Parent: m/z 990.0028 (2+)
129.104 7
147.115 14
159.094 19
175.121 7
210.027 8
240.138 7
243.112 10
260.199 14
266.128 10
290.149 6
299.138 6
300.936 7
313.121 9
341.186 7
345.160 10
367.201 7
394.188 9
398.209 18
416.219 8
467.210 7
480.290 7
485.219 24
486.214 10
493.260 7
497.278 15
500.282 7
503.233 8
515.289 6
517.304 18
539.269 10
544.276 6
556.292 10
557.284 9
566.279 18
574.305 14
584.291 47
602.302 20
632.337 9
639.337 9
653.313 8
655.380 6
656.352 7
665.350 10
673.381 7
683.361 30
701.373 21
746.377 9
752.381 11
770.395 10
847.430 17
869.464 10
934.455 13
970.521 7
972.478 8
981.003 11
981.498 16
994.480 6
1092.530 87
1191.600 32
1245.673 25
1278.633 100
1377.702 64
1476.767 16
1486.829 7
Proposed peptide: WGTGTVVSVTGSTNDQELK, probability 98%
Calculated mass: 1977.9643 Da
Precursor error: +13.5 ppm
Intensity explained: 66%
Cleavages seen: 13 of 18
Precursor neutral mass: 1977.991 Da
Residues whose order the peaks leave open: W1-T3, G4-T5, T10-G11, Q16-E17
Matched peaks: y12 1278.63, y10 1092.53, y13 1377.70, b6-H2O 584.29, y11 1191.60, b7-H2O 683.36, b5-H2O 485.22, b7 701.37, b6 602.30, imm W 159.09, y4 517.30, y7 847.43, y14 1476.77, precursor-NH3^2 981.50, a6 574.31, y1 147.12, y2 260.20, y8 934.46, precursor-H2O^2 981.00, b3 345.16, b9-H2O 869.46, b8-H2O 770.40, y6 746.38, y5 632.34, b5 503.23, y4-NH3 500.28, y1-H2O 129.10

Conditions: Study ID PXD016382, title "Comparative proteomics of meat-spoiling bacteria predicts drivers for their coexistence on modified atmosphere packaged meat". Experimental condition: material: bacterial cells; medium: meat simulation medium; time: exponential growth phase. Proteins were cut into peptides with trypsin. Fragmentation: HCD; instrument: Q Exactive HF-X.